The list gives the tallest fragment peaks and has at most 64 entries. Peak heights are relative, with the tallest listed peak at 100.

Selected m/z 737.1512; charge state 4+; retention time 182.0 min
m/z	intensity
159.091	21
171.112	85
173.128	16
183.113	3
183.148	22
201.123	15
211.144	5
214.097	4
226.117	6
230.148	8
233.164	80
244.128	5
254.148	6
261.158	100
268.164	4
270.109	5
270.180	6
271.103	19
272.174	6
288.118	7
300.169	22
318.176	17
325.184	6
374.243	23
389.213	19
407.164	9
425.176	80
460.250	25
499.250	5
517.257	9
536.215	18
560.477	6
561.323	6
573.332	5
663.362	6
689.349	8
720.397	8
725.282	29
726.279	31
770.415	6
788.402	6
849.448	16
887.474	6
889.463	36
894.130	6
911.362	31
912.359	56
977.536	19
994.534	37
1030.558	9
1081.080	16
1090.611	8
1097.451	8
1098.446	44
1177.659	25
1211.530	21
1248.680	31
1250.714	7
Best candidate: AVVTADTKTAPIGTEELASLKEFIAAGNK
Confidence: 0.99
Chemical formula: C130H217N33O44 | Calculated monoisotopic mass: 2944.5757 Da | Error: -0.0 ppm | Explained intensity: 41% | Cleavages seen: 16 of 28 | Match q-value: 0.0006 | Order taken from the database: A1-V2, T4-T9, P11-I12, G13-L17, N28-K29
Assigned peaks:
  171.112 b2
  244.128 y2-NH3
  261.158 y2
  268.164 int PIG
  270.109 int TAD-H2O
  270.180 b3
  288.118 int TAD
  318.176 y3
  389.213 y4
  460.250 y5
  573.332 y6
  663.362 y19^3
  720.397 y7
  849.448 y8
  887.474 b9
  889.463 y17^2
  977.536 y9
  994.534 y19^2
  1090.611 y10
  1177.659 y11
  1248.680 y12

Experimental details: The sample: organism: Trichodesmium; material: colonies of mixed morphology; setting: open ocean surface, subtropical Atlantic; extract: SDS protein extract, tryptic digest. The digest was prepared with trypsin. Tandem mass spectra were obtained on Q Exactive HF.